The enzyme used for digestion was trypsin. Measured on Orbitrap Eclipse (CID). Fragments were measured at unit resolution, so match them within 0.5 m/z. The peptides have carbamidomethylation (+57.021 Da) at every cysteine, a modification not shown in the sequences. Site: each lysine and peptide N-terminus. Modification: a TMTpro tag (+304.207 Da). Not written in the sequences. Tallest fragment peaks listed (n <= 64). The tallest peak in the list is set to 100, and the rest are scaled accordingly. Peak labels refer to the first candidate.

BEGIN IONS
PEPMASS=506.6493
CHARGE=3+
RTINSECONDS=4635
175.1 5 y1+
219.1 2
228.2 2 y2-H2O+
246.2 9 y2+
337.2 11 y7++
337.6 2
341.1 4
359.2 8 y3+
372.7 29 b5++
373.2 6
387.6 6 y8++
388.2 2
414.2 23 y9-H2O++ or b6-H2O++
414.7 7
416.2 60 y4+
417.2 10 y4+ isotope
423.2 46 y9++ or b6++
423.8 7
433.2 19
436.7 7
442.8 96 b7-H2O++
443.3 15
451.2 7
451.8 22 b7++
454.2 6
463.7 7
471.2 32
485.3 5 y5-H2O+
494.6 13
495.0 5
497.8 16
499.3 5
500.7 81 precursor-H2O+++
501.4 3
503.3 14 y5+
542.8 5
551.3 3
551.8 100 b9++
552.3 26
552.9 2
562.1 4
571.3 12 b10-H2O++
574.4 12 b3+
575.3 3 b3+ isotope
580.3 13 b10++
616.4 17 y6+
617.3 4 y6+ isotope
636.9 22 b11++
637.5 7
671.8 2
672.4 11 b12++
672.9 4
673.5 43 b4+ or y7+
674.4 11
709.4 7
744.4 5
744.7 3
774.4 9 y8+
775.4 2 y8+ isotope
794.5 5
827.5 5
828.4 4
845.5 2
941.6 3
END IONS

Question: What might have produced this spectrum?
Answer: AVVVATGLSGLAR, 0.99

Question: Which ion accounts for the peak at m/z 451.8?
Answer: m/z 451.8 = b7++; the first 7 residues (AVVVATG), charge 2+.